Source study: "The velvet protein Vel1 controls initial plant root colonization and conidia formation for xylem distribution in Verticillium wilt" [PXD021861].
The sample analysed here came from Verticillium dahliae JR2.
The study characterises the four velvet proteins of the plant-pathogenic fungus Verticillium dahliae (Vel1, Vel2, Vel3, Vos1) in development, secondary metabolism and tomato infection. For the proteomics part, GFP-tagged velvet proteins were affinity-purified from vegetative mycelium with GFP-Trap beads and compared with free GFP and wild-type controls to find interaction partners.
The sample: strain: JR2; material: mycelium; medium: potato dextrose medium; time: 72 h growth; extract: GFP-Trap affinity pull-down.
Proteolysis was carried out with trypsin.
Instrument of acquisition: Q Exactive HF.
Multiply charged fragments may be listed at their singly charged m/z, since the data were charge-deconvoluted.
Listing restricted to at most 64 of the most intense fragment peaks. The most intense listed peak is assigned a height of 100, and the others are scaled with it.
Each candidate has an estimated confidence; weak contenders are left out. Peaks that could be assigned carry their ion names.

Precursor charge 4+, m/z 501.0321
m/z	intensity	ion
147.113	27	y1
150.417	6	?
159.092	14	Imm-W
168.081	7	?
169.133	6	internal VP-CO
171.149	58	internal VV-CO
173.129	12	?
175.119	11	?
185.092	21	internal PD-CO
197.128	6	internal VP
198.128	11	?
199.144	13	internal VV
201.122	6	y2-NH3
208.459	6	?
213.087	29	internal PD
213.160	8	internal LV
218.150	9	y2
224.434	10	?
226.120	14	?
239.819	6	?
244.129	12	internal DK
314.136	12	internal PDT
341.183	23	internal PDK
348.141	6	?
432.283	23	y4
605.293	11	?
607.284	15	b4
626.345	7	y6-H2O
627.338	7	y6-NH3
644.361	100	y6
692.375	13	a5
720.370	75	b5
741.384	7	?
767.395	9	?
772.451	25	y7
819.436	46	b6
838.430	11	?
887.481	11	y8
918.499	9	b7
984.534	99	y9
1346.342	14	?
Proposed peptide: KYEWLVVVPDKPDTLAK
Chance of being right: 0.99
Calculated monoisotopic mass: 2000.0983 Da; Error: +0.5 ppm; Explained intensity: 82%; Backbone bonds with an ion: 11 of 16; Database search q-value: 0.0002; Measured neutral mass: 2000.099 Da; Order not fixed by the main ion series: K1-W4, P12-D13, T14-L15